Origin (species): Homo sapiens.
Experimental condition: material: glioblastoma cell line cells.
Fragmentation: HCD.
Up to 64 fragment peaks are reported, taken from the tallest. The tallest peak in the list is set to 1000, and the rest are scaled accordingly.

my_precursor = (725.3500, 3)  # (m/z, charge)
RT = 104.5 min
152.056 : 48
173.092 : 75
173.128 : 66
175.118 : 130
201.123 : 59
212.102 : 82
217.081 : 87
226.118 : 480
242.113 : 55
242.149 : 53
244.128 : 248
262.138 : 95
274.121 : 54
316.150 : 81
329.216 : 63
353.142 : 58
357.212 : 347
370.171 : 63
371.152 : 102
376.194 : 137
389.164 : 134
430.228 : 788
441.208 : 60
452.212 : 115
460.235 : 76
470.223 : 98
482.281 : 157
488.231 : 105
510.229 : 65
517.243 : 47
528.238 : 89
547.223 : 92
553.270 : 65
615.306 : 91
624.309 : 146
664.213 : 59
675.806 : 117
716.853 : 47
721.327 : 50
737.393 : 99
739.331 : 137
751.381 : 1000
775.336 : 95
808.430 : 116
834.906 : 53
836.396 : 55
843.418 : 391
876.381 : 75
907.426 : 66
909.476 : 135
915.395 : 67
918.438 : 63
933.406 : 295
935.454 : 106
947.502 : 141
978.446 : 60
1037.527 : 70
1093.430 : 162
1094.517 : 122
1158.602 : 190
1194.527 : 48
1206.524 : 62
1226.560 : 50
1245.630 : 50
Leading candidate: ATSEVPGSQASPNPVPGDGLHR isolated at M+1
Certainty: probable
Could also be: none
Modifications: none
Monoisotopic mass: 2172.0560 Da
Matched intensity: 40%
Backbone bonds with an ion: 9 of 21
Organism: Homo sapiens
Residues whose order the peaks leave open: A1-T2, S3-E4, P6-A10, P12-N13, P14-V15, P16-D18, G19-H21
Ion assignments: {"b2": 173.092, "y1": 175.118, "b3-H2O": 242.113, "int(SEV)": 316.150, "int(PGSQ)": 370.171, "b4-H2O": 371.152, "y7^2": 376.194, "b4": 389.164, "int(PGSQA)": 441.208, "a5": 460.235, "b5-H2O": 470.223, "y4": 482.281, "b5": 488.231, "int(PGSQAS)": 528.238, "y7": 751.381, "y17-NH3^2": 834.906, "y17^2": 843.418, "y9": 947.502, "b12-H2O": 1094.517, "y11": 1158.602, "b13": 1226.560, "y12": 1245.630}